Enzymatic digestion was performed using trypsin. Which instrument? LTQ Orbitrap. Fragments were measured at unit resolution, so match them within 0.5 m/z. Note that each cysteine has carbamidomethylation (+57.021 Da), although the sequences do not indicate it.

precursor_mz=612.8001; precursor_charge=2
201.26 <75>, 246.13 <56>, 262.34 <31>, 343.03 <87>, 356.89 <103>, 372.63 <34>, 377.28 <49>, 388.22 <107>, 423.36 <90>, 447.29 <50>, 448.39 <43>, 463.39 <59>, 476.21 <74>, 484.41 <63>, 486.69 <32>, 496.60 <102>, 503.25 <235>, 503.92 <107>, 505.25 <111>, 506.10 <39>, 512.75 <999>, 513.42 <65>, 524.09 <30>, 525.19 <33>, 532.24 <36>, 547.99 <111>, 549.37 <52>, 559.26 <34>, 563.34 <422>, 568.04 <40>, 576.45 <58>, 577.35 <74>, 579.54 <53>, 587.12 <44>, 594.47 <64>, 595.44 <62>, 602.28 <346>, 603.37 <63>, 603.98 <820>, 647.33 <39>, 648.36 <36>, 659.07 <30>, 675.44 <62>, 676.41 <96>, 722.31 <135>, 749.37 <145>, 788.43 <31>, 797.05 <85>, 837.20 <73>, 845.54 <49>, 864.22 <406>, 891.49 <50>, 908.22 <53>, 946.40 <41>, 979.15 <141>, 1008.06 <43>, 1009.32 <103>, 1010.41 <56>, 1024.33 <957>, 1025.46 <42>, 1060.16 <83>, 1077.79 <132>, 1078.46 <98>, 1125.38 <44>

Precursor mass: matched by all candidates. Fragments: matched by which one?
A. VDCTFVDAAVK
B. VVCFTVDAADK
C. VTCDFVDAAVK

Result: C, VTCDFVDAAVK.

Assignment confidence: near certain
Labelled peaks:
mz,ion
246.13,y_2
343.03,b_3-H2O
388.22,y_4
476.21,b_4
503.25,y_5
503.92,y_9-H2O++
512.75,y_9++
563.34,y_10++
602.28,y_6
603.37,y_6 isotope
603.98,precursor-H2O++
722.31,b_6
749.37,y_7
837.20,b_7
864.22,y_8
908.22,b_8
1024.33,y_9
1025.46,y_9 isotope
1078.46,b_10